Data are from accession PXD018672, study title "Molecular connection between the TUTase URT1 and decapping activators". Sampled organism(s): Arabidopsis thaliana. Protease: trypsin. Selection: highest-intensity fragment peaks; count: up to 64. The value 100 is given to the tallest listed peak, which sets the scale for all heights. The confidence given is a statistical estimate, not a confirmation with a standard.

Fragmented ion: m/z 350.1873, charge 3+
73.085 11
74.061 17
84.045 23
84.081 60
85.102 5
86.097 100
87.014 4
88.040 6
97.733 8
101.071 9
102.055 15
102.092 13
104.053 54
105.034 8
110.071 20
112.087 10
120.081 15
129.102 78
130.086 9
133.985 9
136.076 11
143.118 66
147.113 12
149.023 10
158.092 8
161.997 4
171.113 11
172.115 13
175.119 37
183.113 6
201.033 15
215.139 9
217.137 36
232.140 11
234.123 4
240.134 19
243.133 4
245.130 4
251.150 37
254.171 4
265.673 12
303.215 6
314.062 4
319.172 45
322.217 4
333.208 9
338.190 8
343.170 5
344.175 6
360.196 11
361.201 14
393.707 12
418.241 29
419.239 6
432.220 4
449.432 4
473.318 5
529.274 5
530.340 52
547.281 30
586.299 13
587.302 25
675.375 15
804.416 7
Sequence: MIEKEVGSR
Reliability: almost certain, 99%
Runners-up: none in contention
PTMs: none
Molecular formula: C43H77N13O15S
Monoisotopic mass: 1047.5383 Da
Precursor mass error: +1.7 ppm
Cleavages seen: 6 of 8
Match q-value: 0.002
Order not fixed by the main ion series: M1-I2, G7-S8
Assignments:
175.119 → y1
319.172 → y3
418.241 → y4
547.281 → y5
675.375 → y6
338.190 → y6^2+
804.416 → y7
245.130 → b2
158.092 → y1-NH3
529.274 → y5-H2O
393.707 → y7-H2O^2+
217.137 → a2
84.045 → immonium E-H2O
84.081 → immonium K-NH3
86.097 → immonium L/I
102.055 → immonium E
104.053 → immonium M
112.087 → immonium R-NH3